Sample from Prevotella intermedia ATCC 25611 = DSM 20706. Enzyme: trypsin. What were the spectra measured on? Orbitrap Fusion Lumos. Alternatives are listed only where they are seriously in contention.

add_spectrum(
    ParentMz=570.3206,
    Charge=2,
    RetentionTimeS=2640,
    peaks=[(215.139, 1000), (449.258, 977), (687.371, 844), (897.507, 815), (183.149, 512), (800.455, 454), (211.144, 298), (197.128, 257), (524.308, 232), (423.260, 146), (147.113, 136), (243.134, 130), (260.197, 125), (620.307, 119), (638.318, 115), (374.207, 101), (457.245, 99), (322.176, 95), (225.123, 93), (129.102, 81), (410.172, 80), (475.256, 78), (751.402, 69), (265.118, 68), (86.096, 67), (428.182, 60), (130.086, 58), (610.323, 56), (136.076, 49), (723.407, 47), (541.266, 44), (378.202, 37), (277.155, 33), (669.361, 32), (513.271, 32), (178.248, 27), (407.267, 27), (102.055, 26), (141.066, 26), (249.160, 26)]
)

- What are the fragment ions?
  147.113: y(1); 260.197: y(2); 423.260: y(3); 524.308: y(4); 687.371: y(5); 800.455: y(6); 897.507: y(7); 449.258: y(7)^2; 243.134: b(2); 129.102: y(1)-18; 130.086: y(1)-17; 669.361: y(5)-18; 225.123: b(2)-18; 322.176: b(3)-18; 102.055: a(1); 215.139: a(2); 183.149: int LP-28; 211.144: int LP; 249.160: int LY-28; 265.118: int YT; 277.155: int LY; 374.207: int PLY; 378.202: int LYT; 410.172: int YTY-18; 428.182: int YTY; 475.256: int PLYT; 541.266: int LYTY; 638.318: int PLYTY; 751.402: int PLYTYL; 86.096: imm. L/I; 136.076: imm. Y

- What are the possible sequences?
  * ELPLYTYLK (99%)

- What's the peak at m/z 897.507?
  m/z 897.507 is identified as y(7), representing the last 7 residues (PLYTYLK), charge 1+.

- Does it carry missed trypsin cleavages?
  No missed sites.